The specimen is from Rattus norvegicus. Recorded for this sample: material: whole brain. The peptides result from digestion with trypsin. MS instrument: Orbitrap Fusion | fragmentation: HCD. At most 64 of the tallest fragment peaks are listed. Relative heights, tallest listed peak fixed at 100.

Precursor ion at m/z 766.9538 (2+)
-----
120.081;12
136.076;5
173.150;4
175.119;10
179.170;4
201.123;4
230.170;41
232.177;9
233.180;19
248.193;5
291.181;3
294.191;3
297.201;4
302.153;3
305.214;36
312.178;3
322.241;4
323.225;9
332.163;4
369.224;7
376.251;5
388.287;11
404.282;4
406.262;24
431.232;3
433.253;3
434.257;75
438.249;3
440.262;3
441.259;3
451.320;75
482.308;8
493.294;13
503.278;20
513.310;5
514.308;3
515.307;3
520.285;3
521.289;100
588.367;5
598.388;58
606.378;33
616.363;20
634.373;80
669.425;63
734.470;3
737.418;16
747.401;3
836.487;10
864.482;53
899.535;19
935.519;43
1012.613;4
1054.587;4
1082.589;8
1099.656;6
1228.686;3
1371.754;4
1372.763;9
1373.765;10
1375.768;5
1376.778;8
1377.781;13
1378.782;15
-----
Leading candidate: [TMTpro]-ESIMVAFK[TMTpro]
Probability correct: 99%
Molecular formula: C58[13C]14H119N11[15N]4O18S; Calculated mass: 1531.8929 Da; Precursor mass error: +0.1 ppm; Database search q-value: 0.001; From protein: Aquaporin-4 (Aqp4, P47863); Location: 20-27; Precursor neutral mass: 1531.893 Da
Labelled peaks: 120.08 F immonium; 201.12 int SI; 302.15 int MVA; 305.21 whole tag; 332.16 int SIM; 406.26 a1; 431.23 int SIMV; 434.26 b1; 451.32 y1; 493.29 a2; 503.28 b2-H2O; 521.29 b2; 598.39 y2; 606.38 a3; 616.36 b3-H2O; 634.37 b3; 669.43 y3; 747.40 b4-H2O; 836.49 a5; 864.48 b5; 899.54 y5; 935.52 b6; 1012.61 y6; 1054.59 a7; 1082.59 b7; 1099.66 y7